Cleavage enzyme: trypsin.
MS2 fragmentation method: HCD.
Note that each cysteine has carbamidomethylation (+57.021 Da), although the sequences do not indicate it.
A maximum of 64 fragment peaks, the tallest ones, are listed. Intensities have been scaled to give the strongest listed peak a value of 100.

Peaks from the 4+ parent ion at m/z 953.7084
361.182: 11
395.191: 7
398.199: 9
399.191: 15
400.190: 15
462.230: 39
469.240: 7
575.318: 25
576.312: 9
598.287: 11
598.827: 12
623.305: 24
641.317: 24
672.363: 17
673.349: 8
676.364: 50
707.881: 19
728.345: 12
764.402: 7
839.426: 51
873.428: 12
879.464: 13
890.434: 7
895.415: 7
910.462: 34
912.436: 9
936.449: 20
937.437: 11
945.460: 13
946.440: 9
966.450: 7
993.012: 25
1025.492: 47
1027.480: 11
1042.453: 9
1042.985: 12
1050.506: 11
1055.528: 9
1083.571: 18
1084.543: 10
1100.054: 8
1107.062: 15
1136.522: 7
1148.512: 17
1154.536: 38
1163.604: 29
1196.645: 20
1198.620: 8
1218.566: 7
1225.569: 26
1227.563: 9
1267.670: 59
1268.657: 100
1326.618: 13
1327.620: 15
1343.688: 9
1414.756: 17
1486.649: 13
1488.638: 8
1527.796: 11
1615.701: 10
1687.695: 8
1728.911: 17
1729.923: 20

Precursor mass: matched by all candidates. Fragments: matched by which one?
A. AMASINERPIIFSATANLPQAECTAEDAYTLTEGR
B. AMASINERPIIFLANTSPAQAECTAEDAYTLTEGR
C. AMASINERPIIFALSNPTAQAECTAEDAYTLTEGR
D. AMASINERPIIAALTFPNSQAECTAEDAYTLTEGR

Chosen: C (AMASINERPIIFALSNPTAQAECTAEDAYTLTEGR). The counts of b and y ions that match are 19 for A, 19 for B, 22 for C and 18 for D.

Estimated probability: 99%
Matched peaks:
- y3, 361.18
- y4, 462.23
- y5, 575.32
- y6, 676.36
- y7, 839.43
- y8, 910.46
- y9, 1025.49
- y10, 1154.54
- y11, 1225.57
- y12, 1326.62
- y13, 1486.65
- y14, 1615.70
- y19^2, 1042.45
- b8, 873.43
- b10, 1083.57
- b11, 1196.65
- b11^2, 598.83
- b12^2, 672.36
- b13, 1414.76
- b13^2, 707.88
- b16, 1728.91
- b22^2, 1163.60
- y10-H2O, 1136.52
- int. PTAQA, 469.24
- int. PTAQAE, 598.29
- y12 isotope, 1327.62
- b16 isotope, 1729.92